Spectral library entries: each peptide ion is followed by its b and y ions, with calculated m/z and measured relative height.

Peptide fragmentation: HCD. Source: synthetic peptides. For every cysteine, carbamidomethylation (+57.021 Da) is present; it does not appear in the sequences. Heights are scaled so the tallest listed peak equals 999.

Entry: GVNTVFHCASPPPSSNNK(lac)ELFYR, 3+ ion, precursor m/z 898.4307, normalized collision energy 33
136.0737 : 107 [Imm-Y]
157.0972 : 113 [b2+]
175.1190 : 895 [y1+]
243.1290 : 56 [y3++]
271.1401 : 50 [b3+]
338.1823 : 181 [y2+]
372.1878 : 68 [b4+]
471.2562 : 57 [b5+]
485.2507 : 163 [y3+]
598.3348 : 192 [y4+]
713.8517 : 228 [y11++]
727.3774 : 164 [y5+]
755.3835 : 93 [b7+]
762.3781 : 999 [y12++]
810.9045 : 532 [y13++]
854.4205 : 83 [y14++]
915.4141 : 744 [b8+]
927.4935 : 138 [y6+]
969.9543 : 404 [y16++]
1041.5364 : 162 [y7+]
1155.5793 : 159 [y8+]
1212.0760 : 890 [y20++]
1242.6113 : 246 [y9+]
1329.6433 : 238 [y10+]
1426.6962 : 829 [y11+]
1523.7489 : 327 [y12+]
1620.8016 : 112 [y13+]

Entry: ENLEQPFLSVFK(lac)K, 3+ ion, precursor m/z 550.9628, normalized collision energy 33
147.1128 : 317 [y1+]
244.0928 : 999 [b2+]
347.2289 : 549 [y2+]
357.1768 : 85 [b3+]
494.2973 : 79 [y3+]
647.8557 : 479 [y10++]
704.3978 : 519 [y11++]

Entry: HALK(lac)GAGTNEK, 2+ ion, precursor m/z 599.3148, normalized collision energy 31
147.1128 : 211 [y1+]
209.1033 : 999 [b2+]
276.1554 : 99 [y2+]
290.1661 : 8 [b5++]
322.1874 : 210 [b3+]
325.6847 : 13 [b6++]
354.1954 : 23 [b7++]
390.1983 : 89 [y3+]
404.7192 : 10 [b8++]
438.7247 : 37 [y8++]
461.7407 : 2 [b9++]
491.2460 : 50 [y4+]
495.2667 : 56 [y9++]
522.3035 : 209 [b4+]
526.2620 : 51 [b10++]
530.7853 : 8 [y10++]
548.2675 : 123 [y5+]
579.3250 : 54 [b5+]
619.3046 : 61 [y6+]
650.3621 : 109 [b6+]
676.3260 : 394 [y7+]
707.3835 : 55 [b7+]
808.4312 : 59 [b8+]
876.4421 : 296 [y8+]
922.4741 : 90 [b9+]
989.5262 : 487 [y9+]
1051.5167 : 89 [b10+]
1060.5634 : 312 [y10+]

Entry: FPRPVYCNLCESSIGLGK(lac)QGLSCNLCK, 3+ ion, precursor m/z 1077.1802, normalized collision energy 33
147.1128 : 292 [y1+]
401.2296 : 362 [b3+]
597.3508 : 688 [b5+]
760.4141 : 999 [b6+]

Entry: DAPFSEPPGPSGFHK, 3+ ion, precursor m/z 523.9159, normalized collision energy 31
147.1128 : 691 [y1+]
187.0713 : 223 [b2+]
284.1241 : 387 [b3+]
284.1717 : 82 [y2+]
288.1505 : 16 [y5++]
336.6768 : 248 [y6++]
365.1876 : 58 [y7++]
413.7140 : 169 [y8++]
431.1925 : 92 [b4+]
462.2403 : 999 [y9++]
488.2616 : 131 [y4+]
518.2245 : 32 [b5+]
570.2776 : 111 [y11++]
575.2936 : 224 [y5+]
643.8118 : 72 [y12++]
672.3464 : 355 [y6+]
692.3383 : 168 [y13++]
729.3679 : 273 [y7+]
826.4206 : 168 [y8+]
923.4734 : 220 [y9+]
1139.5480 : 42 [y11+]

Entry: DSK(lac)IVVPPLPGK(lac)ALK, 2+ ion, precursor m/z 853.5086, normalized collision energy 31
147.1128 : 66 [y1+]
203.0663 : 23 [b2+]
260.1969 : 17 [y2+]
331.2340 : 16 [y3+]
403.1823 : 663 [b3+]
406.2316 : 5 [b7++]
496.8106 : 57 [y9++]
516.2664 : 330 [b4+]
531.3501 : 5 [y4+]
588.3372 : 26 [b11++]
615.3348 : 193 [b5+]
685.4243 : 238 [y6+]
688.3952 : 4 [b12++]
714.4033 : 75 [b6+]
798.5084 : 36 [y7+]
895.5612 : 55 [y8+]
992.6139 : 999 [y9+]
1021.5928 : 2 [b9+]
1091.6823 : 166 [y10+]
1118.6456 : 4 [b10+]
1190.7507 : 83 [y11+]
1303.8348 : 38 [y12+]